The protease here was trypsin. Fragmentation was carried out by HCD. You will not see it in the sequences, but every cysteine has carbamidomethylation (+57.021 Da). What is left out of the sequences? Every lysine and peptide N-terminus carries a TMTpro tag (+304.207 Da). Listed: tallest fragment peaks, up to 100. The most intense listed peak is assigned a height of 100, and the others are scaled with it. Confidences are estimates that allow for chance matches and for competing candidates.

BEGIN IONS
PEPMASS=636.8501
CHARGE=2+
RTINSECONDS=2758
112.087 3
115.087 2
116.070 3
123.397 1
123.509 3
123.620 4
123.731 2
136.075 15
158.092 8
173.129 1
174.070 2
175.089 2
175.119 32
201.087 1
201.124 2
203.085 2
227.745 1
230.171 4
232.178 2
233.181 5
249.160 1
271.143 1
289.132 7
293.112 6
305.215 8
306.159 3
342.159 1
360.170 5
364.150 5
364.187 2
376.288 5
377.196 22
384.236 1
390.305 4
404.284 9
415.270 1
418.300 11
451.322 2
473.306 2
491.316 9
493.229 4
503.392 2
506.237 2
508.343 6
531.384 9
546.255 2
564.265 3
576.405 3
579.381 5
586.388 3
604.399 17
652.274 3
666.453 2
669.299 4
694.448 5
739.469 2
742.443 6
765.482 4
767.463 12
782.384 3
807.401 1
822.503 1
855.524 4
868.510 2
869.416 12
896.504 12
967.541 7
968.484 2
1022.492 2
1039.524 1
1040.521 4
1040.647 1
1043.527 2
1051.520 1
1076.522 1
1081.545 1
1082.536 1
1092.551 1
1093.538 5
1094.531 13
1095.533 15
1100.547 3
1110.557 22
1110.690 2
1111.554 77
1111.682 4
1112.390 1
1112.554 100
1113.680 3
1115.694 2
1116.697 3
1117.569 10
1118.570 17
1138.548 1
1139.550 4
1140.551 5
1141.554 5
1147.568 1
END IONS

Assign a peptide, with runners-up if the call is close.
VSIYEAMR - near certain

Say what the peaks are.
175.119: y1, 377.196: y3, 604.399: b3, 136.075: imm Y, 896.504: b5, 869.416: y7, 767.463: b4, 491.316: b2, 404.284: b1, 305.215: whole tag, 158.092: y1-NH3, 289.132: y2-NH3, 967.541: b6, 364.150: internal-YEA, 376.288: a1, 360.170: y3-NH3, 493.229: internal-SIYE, 669.299: y5, 112.087: imm R-NH3, 782.384: y6, 576.405: a3, 306.159: y2, 586.388: b3-H2O, 652.274: y5-NH3, 506.237: y4, 364.187: internal-SIY, 868.510: a5, 739.469: a4, 473.306: b2-H2O